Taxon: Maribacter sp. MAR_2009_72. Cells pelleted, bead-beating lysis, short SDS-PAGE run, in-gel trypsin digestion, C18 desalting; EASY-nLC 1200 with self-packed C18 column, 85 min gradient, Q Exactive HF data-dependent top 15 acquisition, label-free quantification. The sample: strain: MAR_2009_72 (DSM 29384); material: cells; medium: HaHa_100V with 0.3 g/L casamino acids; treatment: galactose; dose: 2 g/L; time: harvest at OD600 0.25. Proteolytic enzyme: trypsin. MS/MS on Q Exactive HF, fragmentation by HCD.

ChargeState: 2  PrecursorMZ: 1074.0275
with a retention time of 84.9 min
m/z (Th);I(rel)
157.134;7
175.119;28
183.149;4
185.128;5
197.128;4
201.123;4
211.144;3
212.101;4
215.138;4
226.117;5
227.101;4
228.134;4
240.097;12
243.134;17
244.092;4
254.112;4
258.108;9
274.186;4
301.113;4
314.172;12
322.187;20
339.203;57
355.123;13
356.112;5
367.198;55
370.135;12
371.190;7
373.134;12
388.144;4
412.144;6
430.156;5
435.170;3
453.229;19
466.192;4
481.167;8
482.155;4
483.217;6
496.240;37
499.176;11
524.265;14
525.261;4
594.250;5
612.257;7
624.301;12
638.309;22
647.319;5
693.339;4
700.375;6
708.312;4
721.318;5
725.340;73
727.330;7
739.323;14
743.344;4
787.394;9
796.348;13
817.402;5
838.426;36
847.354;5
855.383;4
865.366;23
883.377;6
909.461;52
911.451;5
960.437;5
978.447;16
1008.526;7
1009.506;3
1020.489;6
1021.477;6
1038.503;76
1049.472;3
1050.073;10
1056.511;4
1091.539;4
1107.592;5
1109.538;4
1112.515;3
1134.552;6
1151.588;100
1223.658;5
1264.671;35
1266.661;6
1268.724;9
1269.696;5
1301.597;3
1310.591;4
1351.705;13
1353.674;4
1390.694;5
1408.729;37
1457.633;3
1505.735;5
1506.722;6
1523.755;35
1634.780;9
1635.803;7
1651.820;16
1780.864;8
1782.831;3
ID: (pyro)-QAAIEQDGSIIEALSNAMFR
Estimated probability: 99%
Molecular formula: C92H147N25O32S
Calculated monoisotopic mass: 2146.0365 Da
Error: +1.9 ppm
Bond coverage: 17 of 19
Source protein: Translation initiation factor IF-1 (infA, A0A1H4NBM7)
Location: 4-23
Observed mass: 2146.040 Da
Fragment matches: 1151.588: y10, 1038.503: y9, 725.340: y6, 339.203: a4, 367.198: b4, 909.461: y8, 496.240: b5, 1408.729: y13, 838.426: y7, 1523.755: y14, 1264.671: y11, 175.119: y1, 865.366: b9-H2O, 638.309: y5, 322.187: y2, 453.229: y3, 243.134: IE internal, 1651.820: y15, 978.447: b10-H2O, 524.265: y4, 739.323: b7, 1351.705: y12, 796.348: b8, 355.123: EQD-H2O internal, 240.097: EQ-H2O internal, 314.172: AIE internal, 373.134: EQD internal, 624.301: b6, 1634.780: y15-NH3, 258.108: EQ internal, 1780.864: y16, 157.134: AI-CO internal, 371.190: IEQ internal, 883.377: b9, 1506.722: y14-NH3, 1020.489: y9-H2O, 1021.477: y9-NH3, 1134.552: y10-NH3, 185.128: AI internal, 430.156: EQDG internal, 817.402: y15-H2O 2+, 226.117: a3, 721.318: b7-H2O, 1505.735: y14-H2O, 244.092: QD internal, 388.144: QDGS internal, 301.113: QDG internal, 215.138: IE-CO internal, 708.312: y6-NH3, 254.112: b3, 855.383: a9, 201.123: SI internal, 1091.539: b11-H2O, 1109.538: b11, 1009.506: y19-H2O 2+